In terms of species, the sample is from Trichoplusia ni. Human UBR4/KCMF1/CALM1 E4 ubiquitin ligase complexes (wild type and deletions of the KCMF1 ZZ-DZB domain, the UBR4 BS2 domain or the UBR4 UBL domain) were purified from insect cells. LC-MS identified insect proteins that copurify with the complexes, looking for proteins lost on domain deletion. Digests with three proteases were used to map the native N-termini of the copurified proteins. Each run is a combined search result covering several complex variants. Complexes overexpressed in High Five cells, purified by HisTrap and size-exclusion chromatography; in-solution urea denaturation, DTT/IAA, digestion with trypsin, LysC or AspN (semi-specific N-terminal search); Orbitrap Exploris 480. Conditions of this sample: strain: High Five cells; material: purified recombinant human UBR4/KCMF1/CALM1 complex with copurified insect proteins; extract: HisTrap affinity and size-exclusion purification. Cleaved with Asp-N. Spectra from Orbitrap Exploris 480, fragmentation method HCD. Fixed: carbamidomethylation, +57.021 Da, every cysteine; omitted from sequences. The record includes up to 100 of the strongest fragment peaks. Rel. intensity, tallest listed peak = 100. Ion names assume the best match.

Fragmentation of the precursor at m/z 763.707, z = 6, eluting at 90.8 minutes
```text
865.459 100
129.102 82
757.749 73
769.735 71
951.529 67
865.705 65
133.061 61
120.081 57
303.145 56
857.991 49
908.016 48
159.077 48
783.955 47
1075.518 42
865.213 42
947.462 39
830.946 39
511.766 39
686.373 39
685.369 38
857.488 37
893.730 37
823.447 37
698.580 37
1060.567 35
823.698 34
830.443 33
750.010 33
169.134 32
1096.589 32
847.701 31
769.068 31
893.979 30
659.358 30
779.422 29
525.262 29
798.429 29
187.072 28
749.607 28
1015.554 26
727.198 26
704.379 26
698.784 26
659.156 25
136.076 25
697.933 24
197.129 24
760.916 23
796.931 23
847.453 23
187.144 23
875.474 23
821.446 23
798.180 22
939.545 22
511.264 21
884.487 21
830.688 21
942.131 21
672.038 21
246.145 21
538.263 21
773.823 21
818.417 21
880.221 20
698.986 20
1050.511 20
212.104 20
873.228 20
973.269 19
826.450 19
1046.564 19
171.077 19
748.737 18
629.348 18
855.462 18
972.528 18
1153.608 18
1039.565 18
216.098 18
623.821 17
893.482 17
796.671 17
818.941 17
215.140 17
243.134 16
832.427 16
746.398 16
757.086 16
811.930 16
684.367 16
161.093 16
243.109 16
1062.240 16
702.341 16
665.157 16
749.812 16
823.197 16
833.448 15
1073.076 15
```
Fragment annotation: 120.08 is F immonium, 136.08 is Y immonium, 159.08 is a2, 187.07 is b2, 538.26 is b9++, 697.93 is y11++, 783.96 is y13++, 818.42 is b7, 857.49 is y14++, 857.99 is y14++ M+1, 908.02 is y15++, 939.55 is y7, 947.46 is b8, 951.53 is y16++, 1015.55 is y17++, 1075.52 is b9
Best candidate: DASLRQFEQLEEAAKDCPDETNQSTFGDIKTLPKKRTYF (confidence 90%)
Monoisotopic mass: 4576.2180 Da
Explained intensity: 21%
Protein: Kinesin-like protein KIF20B isoform X1 (LOC113499871, A0A7E5W7P1)
Protein's organism: Trichoplusia ni
Neutral mass: 4576.198 Da
Stretches of unproven order: D1-A2, S3-F7, L10-N22, G27-D28, I29-L32, P33-F39